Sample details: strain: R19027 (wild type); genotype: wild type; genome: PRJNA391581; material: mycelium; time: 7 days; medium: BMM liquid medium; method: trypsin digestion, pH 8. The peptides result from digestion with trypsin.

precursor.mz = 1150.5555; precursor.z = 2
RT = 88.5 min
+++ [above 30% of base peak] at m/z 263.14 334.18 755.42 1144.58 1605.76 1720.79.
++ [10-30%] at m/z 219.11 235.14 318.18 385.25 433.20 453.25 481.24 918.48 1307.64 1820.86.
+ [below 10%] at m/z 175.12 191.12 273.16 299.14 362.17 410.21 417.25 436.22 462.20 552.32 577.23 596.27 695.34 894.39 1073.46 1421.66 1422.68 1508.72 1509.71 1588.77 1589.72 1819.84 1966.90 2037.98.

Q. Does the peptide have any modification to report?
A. Modifications to report: none.

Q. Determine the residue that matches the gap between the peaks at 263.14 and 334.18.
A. The match is alanine (A): gap 71.04, residue mass 71.04.

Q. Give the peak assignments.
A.
| m/z | ion |
|---|---|
| 175.12 | y1 +R |
| 385.25 | y3 +PL |
| 755.42 | y6 +PSW |
| 918.48 | y7 +Y |
| 1144.58 | y9 +PE |
| 1307.64 | y10 +Y |
| 1508.72 | y12 +SN |
| 1605.76 | y13 +P |
| 1720.79 | y14 +D |
| 2037.98 | y17 +AFV |
| 263.14 | b2 +YV |
| 334.18 | b3 +A |
| 481.24 | b4 +F |
| 695.34 | b6 +VD |
| 235.14 | a2 |
| 453.25 | a4 |
| 191.12 | int AF-CO |
| 219.11 | int AF |
| 299.14 | int PSN |
| 318.18 | int VAF |
| 362.17 | int FVD |
| 417.25 | int VAFV |
| 462.20 | int PSNY |

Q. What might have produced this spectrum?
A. YVAFVDPSNYPEYPSWPLR [high]

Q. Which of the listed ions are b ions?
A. b2, b3, b4 and b6.

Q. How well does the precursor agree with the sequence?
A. Calculated m/z: 1150.5548; error: +0.6 ppm.

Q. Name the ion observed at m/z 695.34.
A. m/z 695.34 represents b6, namely the first 6 residues (YVAFVD), charge 1+.

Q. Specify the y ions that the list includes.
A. y1, y3, y6, y7, y9, y10, y12, y13, y14 and y17.